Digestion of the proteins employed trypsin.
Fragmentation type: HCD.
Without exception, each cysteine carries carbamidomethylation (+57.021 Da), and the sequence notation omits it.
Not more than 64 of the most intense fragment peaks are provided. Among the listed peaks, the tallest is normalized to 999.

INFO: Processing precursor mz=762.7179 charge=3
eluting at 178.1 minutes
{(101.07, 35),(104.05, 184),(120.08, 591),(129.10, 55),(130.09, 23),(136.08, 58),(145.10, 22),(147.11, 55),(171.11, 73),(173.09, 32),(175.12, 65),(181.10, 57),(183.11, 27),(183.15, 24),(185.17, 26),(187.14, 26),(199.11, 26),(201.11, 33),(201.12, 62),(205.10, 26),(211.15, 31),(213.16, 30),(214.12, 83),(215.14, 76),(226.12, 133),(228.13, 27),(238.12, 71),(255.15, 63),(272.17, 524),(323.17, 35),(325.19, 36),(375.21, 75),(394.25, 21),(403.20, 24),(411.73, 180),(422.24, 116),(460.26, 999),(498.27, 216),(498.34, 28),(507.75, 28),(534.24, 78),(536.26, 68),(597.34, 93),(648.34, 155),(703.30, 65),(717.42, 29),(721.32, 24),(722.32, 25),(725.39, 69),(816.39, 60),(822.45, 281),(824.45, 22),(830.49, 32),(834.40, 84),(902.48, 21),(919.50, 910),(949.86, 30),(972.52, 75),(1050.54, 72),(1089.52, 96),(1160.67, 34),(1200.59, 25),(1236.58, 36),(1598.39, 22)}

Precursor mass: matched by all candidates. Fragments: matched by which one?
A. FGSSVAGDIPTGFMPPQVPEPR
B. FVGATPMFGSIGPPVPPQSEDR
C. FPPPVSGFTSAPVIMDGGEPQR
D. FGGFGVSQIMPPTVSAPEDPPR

The answer is FGSSVAGDIPTGFMPPQVPEPR, option A. b and y ions matched to peaks: 15 for A, 2 for B, 1 for C and 3 for D.

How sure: 99%
Assignments: Imm-Q at 101.07, Imm-M at 104.05, Imm-F at 120.08, int VA at 171.11, y1 at 175.12, int PT-H2O at 181.10, int IP-CO at 183.15, int PT at 199.11, b2 at 205.10, int IP at 211.15, int PQ at 226.12, int QV at 228.13, y2-NH3 at 255.15, y2 at 272.17, int PPQ at 323.17, int PQV at 325.19, int PTGF at 403.20, y7^2 at 411.73, int PPQV at 422.24, y8^2 at 460.26, y4 at 498.27, int PTGFM at 534.24, y5 at 597.34, int PPQVPE at 648.34, b8 at 721.32, y6 at 725.39, b9-H2O at 816.39, y7 at 822.45, b9 at 834.40, y8-NH3 at 902.48, y8 at 919.50, y9 at 1050.54, b12 at 1089.52, b13 at 1236.58